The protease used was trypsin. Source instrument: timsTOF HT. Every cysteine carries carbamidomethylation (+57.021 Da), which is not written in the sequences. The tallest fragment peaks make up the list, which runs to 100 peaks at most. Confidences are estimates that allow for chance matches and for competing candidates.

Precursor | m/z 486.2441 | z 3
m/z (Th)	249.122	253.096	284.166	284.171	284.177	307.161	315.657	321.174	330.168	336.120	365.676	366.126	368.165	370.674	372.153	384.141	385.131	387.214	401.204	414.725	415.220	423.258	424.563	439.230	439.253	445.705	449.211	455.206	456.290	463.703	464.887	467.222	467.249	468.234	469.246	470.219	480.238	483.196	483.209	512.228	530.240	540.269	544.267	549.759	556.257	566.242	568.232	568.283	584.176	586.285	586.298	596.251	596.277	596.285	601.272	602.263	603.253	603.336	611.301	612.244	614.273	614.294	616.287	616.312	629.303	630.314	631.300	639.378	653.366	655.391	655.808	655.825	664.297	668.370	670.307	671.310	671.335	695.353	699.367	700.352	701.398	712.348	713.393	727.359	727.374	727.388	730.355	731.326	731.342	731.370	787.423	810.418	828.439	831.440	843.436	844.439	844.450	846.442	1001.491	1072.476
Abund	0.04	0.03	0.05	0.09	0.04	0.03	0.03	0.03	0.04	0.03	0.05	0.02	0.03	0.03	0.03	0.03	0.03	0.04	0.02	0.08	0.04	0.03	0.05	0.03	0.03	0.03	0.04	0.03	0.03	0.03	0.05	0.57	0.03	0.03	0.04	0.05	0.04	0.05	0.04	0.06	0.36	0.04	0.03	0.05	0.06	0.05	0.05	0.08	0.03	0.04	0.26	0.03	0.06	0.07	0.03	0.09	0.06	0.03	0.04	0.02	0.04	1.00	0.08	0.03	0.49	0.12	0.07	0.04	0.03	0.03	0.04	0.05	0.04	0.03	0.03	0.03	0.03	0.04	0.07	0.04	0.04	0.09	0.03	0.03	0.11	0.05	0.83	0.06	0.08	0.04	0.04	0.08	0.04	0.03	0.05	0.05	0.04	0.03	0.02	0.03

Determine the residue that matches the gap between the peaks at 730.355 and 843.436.
The gap equals 113.081 and corresponds to leucine or isoleucine (L/I), which has a residue mass of 113.084.

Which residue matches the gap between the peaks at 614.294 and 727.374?
That is a gap of 113.080, so it matches leucine or isoleucine (L/I) (residue mass 113.084).

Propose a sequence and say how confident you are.
* HSLEFITVMDHK | confident

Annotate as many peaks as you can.
284.171  y2
365.676  y6 2+
439.230  a4
449.211  b4-H2O
467.222  b4
480.238  p-H2O 3+
512.228  y4-H2O
530.240  y4
586.298  a5
596.285  b5-H2O
611.301  y5-H2O
614.294  b5
629.303  y5
655.808  b11 2+
712.348  y6-H2O
727.374  b6
730.355  y6
810.418  b7-H2O
828.439  b7
843.436  y7
844.439  y7 13C

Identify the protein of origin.
Valine--tRNA ligase (NEF87_001829, A0ABY6HSJ9), residues 316 to 327.